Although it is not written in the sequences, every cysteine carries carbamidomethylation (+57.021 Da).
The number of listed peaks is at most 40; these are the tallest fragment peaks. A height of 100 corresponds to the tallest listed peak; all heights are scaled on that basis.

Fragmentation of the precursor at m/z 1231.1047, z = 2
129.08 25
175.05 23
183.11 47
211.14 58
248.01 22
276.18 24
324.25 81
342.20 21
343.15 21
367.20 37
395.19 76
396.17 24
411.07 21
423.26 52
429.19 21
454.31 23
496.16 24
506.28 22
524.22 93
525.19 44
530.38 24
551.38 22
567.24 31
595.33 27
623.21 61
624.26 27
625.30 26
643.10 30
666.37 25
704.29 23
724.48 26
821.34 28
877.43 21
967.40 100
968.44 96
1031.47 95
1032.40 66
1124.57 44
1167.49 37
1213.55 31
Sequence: SLGHEVTGSDANVYPPM[+15.9949]STLLEK
Confidence: 90%
Chemical formula: C106H169N27O38S | Calculated monoisotopic mass: 2460.1843 Da | Mass error: +4.3 ppm | Backbone bonds with an ion: 7 of 22 | Observed mass: 2460.195 Da | Order taken from the database: S1-H4, G8-A11, N12-Y14, P15-L21, E22-K23
Assigned peaks: 129.08 y1-H2O, 183.11 b2-H2O, 276.18 y2, 367.20 a4, 395.19 b4, 396.17 b4 M+1, 496.16 a5, 506.28 b5-H2O, 524.22 b5, 525.19 b5 M+1, 595.33 a6, 623.21 b6, 624.26 b6 M+1, 704.29 y12²⁺, 724.48 b7, 1031.47 y9, 1032.40 y9 M+1

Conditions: The sample is from Salmonella phage SPN3US. The sample: material: cells; medium: M9CA medium with glucose. enzyme=trypsin. Data acquired on Orbitrap Fusion Lumos. MS2 resolution: low (0.5 m/z tolerance).